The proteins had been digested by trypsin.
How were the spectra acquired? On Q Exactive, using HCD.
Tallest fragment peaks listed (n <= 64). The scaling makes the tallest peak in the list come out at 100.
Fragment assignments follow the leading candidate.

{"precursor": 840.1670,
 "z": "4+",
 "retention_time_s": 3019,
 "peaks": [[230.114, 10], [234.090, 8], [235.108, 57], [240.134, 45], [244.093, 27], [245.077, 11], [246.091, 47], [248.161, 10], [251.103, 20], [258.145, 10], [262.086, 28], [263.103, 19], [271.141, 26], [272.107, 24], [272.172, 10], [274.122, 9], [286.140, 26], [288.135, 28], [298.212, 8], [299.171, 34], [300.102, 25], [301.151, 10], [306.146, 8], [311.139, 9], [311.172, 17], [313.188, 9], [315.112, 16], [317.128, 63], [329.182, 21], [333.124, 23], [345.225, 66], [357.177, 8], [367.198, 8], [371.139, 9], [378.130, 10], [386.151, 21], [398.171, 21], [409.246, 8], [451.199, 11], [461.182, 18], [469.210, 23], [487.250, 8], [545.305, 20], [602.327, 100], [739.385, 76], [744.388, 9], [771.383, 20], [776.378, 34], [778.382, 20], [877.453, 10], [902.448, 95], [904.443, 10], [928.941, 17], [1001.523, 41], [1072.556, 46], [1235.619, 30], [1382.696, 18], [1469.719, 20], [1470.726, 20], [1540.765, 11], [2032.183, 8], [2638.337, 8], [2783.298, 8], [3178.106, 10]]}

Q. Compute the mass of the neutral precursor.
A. Neutral mass = 4 × (m/z − 1.00728) = 3356.639 Da.

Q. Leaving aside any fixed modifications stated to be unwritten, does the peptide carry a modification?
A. Yes, the peptide is modified: carbamidomethylation on C8.

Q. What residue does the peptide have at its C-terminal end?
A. Arginine (R)

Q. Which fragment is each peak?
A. int(C[+57.0215]T-CO) = 234.09, int(SF) = 235.11, b2-H2O = 240.13, int(NM) = 246.09, b2 = 258.15, int(C[+57.0215]T) = 262.09, int(AQA) = 271.14, int(IC[+57.0215]) = 274.12, int(ASF-H2O) = 288.14, int(ALL) = 298.21, int(LAN) = 299.17, int(TAQ) = 301.15, int(ASF) = 306.15, int(FY) = 311.14, b3-H2O = 311.17, int(QAL) = 313.19, int(C[+57.0215]TA-H2O) = 315.11, int(ANM) = 317.13, b3 = 329.18, int(C[+57.0215]TA) = 333.12, y3 = 345.23, int(SFY) = 398.17, int(C[+57.0215]TAQ) = 461.18, int(ASFY) = 469.21, y5 = 545.31, y6 = 602.33, y7 = 739.39, b7 = 744.39, y8 = 902.45, y17²⁺ = 928.94, y9 = 1001.52, y10 = 1072.56, y11 = 1235.62, y12 = 1382.70, y13 = 1469.72, y13 M+1 = 1470.73, y14 = 1540.77

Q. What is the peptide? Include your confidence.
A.
1) EKATSNIC[+57.0215]TAQALLANMASFYAVYHGAEGLR | 99%

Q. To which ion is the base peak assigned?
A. The ion at m/z 602.327 is y6, corresponding to the last 6 residues (GAEGLR), charge 1+.

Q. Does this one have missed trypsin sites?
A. 1 found, after K2.

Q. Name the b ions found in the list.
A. b2, b3 and b7.

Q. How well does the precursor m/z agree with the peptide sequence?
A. Calc. m/z 840.1643, error +3.2 ppm.